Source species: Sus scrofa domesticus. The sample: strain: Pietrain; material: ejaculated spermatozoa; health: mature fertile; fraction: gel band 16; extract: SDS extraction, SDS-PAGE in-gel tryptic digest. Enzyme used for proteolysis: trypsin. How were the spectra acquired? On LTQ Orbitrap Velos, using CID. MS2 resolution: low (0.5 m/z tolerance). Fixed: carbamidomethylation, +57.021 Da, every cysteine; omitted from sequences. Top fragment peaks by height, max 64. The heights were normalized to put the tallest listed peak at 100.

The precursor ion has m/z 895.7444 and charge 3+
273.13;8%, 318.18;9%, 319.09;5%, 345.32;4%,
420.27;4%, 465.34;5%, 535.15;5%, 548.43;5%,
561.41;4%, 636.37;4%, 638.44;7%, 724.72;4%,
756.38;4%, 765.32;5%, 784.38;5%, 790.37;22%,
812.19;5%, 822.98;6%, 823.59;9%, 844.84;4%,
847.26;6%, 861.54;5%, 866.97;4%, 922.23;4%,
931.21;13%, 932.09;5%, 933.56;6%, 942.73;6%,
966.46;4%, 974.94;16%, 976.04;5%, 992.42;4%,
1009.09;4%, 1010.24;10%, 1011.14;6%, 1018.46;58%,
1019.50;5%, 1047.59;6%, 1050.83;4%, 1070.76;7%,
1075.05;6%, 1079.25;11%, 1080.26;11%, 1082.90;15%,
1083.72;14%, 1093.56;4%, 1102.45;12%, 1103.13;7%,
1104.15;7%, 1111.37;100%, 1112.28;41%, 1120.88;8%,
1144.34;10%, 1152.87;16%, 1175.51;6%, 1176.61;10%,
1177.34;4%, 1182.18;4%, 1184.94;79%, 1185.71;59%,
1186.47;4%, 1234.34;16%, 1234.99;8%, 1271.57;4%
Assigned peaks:
b3	318.18
y3	420.27
b4	465.34
y4	548.43
y21^3+	790.37
y16^2+	931.21
y17^2+	974.94
y18^2+	1018.46
y19^2+	1082.90
y20-NH3^2+ or y20-H2O^2+	1102.45
y20^2+	1111.37
y21^2+	1184.94
y22^2+	1234.34
Best match: FAVFGESSSSGTEM[Oxidation]NNKNFSKLCK (confidence 90%)
Modifications: oxidation on M14
Elemental formula: C114H177N31O40S2
Error: -3.6 ppm
Share of listed intensity explained: 47%
Bond coverage: 9 of 23
Organism: Sus scrofa
Neutral mass: 2684.211 Da
Residues whose order the peaks leave open: F1-A2, S9-S20, L22-K24